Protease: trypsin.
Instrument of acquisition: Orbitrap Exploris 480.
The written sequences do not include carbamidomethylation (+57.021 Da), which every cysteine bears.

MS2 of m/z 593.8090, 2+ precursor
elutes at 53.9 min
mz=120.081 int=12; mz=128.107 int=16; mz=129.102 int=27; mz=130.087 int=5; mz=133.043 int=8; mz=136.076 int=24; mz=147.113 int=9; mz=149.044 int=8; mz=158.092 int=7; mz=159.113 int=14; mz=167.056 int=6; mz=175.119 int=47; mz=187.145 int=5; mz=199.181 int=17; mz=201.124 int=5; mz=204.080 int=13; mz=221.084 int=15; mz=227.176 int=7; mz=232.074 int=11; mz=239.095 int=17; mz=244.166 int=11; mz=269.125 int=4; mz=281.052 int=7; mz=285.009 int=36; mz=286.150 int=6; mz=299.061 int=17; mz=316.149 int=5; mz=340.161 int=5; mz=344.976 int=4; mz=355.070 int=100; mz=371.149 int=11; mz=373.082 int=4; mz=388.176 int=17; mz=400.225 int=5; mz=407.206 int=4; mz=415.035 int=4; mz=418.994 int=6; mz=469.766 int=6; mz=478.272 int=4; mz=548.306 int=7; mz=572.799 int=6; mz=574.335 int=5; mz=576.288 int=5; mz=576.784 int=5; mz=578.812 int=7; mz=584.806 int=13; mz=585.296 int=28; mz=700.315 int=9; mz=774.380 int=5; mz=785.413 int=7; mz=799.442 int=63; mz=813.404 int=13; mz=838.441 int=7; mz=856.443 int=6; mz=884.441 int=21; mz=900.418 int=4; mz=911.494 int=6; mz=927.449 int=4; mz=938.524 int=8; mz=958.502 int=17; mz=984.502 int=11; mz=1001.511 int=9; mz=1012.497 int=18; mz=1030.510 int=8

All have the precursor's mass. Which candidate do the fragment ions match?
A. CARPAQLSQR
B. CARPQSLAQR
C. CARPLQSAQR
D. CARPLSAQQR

B - CARPQSLAQR.

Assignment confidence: confident
Peak identities: a1 at 133.043, y1-NH3 at 158.092, y1 at 175.119, a2 at 204.080, b2 at 232.074, y2-NH3 at 286.150, b3-NH3 at 371.149, b3 at 388.176, y7++ at 400.225, b7++ at 407.206, y8-NH3++ at 469.766, y8++ at 478.272, y5 at 574.335, parent-H2O++ at 584.806, parent-NH3++ at 585.296, b6 at 700.315, a7 at 785.413, y7 at 799.442, b7 at 813.404, a8 at 856.443, b8 at 884.441, y8-NH3 at 938.524, a9 at 984.502, b9 at 1012.497